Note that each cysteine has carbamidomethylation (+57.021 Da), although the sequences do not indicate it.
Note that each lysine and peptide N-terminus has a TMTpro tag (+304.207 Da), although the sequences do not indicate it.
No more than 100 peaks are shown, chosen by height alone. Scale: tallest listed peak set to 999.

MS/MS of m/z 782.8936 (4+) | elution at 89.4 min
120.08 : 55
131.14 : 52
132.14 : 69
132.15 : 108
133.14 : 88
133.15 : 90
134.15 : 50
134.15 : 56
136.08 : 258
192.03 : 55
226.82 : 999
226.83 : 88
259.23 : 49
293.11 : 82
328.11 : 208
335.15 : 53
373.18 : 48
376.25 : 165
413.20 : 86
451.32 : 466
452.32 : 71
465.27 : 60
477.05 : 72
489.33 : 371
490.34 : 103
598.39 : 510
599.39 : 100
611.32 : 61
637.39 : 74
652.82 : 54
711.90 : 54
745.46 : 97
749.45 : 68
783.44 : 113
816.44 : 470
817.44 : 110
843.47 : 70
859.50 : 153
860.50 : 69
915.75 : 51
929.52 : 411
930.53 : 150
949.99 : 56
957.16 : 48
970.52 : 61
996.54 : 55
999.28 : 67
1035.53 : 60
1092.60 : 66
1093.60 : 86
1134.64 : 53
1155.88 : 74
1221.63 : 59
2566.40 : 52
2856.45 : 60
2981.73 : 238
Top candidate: AIPDDLYEASAM[Oxidation]DGAGPFQNFFK
P(correct): 99%
Mods: oxidation on M12
Molecular formula: C130[13C]14H212N28[15N]4O43S
Intensity explained: 61%
Backbone bonds with an ion: 9 of 22
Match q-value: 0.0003
Precursor neutral mass: 3127.545 Da
Residues whose order the peaks leave open: P3-D5, Y7-E8, A9-Q19
Assigned peaks:
  120.08 imm(F)
  131.14 reporter ion
  132.14 reporter ion
  132.15 reporter ion
  133.14 reporter ion
  133.15 reporter ion
  134.15 reporter ion
  134.15 reporter ion
  136.08 imm(Y)
  293.11 internal YE
  328.11 internal PDD
  373.18 internal PFQ
  376.25 b1+
  451.32 y1+
  452.32 y1+ iso1
  489.33 b2+
  490.34 b2+ iso1
  598.39 y2+
  599.39 y2+ iso1
  745.46 y3+
  816.44 b5+
  817.44 b5+ iso1
  859.50 y4+
  860.50 y4+ iso1
  929.52 b6+
  930.53 b6+ iso1
  970.52 y5-NH3+
  1221.63 b8+

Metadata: Digestion was done with trypsin. Instrument for these spectra: Orbitrap Fusion Lumos.